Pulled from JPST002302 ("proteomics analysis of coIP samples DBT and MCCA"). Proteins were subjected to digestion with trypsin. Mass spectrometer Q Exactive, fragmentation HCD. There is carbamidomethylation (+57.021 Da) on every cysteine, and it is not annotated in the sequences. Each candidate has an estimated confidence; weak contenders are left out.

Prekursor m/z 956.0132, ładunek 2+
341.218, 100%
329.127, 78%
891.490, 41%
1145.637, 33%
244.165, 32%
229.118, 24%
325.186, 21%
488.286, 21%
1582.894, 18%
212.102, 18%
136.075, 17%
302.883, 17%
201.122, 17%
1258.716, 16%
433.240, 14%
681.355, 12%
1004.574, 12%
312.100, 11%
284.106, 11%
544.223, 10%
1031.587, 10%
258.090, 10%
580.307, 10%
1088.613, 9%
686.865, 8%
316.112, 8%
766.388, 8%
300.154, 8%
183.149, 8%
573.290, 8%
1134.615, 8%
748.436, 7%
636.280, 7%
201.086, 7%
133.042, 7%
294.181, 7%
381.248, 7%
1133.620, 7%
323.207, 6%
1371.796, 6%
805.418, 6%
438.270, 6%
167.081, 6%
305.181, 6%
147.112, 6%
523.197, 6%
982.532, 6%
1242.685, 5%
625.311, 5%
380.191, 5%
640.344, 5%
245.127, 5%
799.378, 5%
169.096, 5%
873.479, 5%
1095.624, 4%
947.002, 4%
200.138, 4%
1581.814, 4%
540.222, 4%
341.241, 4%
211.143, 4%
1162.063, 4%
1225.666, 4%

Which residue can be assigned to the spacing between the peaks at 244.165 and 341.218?
The gap comes to 97.053. The residue that fits is proline (P), residue mass 97.053.

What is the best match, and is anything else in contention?
CPAPNLLGGPSVFIFPPK (firm, 99%)

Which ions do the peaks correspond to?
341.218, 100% y3
329.127, 78% b3
891.490, 41% none
1145.637, 33% y11
244.165, 32% y2
229.118, 24% none
325.186, 21% int PNL
488.286, 21% y4
1582.894, 18% y15
212.102, 18% int PN
136.075, 17% none
302.883, 17% none
201.122, 17% none
1258.716, 16% y12
433.240, 14% none
681.355, 12% none
1004.574, 12% none
312.100, 11% none
284.106, 11% none
544.223, 10% none
1031.587, 10% y9
258.090, 10% b2
580.307, 10% none
1088.613, 9% y10
686.865, 8% none
316.112, 8% none
766.388, 8% b7
300.154, 8% none
183.149, 8% none
573.290, 8% none
1134.615, 8% none
748.436, 7% y6
636.280, 7% b6-NH3
201.086, 7% none
133.042, 7% a1
294.181, 7% none
381.248, 7% none
1133.620, 7% none
323.207, 6% y3-H2O
1371.796, 6% y13
805.418, 6% none
438.270, 6% int PNLL
167.081, 6% none
305.181, 6% none
147.112, 6% y1
523.197, 6% b5-NH3
982.532, 6% none
1242.685, 5% none
625.311, 5% none
380.191, 5% int PAPN
640.344, 5% none
245.127, 5% int FP
799.378, 5% none
169.096, 5% int PA
873.479, 5% none
1095.624, 4% none
947.002, 4% p-H2O²⁺
200.138, 4% none
1581.814, 4% none
540.222, 4% b5
341.241, 4% none
211.143, 4% none
1162.063, 4% none
1225.666, 4% none